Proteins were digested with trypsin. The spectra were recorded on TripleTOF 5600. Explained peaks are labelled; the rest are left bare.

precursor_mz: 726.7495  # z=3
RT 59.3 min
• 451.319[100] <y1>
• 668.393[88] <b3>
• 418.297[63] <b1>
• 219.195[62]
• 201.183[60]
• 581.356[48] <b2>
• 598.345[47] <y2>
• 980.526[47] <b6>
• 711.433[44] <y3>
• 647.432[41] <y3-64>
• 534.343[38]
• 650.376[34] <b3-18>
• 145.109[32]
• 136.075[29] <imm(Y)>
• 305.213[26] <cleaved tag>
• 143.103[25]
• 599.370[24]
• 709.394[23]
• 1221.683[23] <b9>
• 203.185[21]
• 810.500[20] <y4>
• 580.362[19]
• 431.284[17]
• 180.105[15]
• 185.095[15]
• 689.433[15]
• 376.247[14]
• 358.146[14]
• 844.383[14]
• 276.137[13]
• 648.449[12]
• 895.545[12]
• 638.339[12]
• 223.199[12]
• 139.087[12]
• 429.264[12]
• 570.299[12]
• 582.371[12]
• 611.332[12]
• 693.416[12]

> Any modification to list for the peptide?
Yes. What should be reported: an iTRAQ 8-plex tag on the N-terminus, oxidation on M13 and an iTRAQ 8-plex tag on K14.

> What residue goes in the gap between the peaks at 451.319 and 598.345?
The separation is 147.026, consistent with methionine (M) with oxidation at residue mass 147.035.

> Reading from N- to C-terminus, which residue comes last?
K (lysine).

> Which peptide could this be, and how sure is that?
(itraq8)-LYSPSQIGAFVLM(ox)K(itraq8)
Reliability: confident, 99%
Close rivals: none close

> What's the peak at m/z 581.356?
Assignment for m/z 581.356: b2, i.e. the first 2 residues (LY), charge 1+.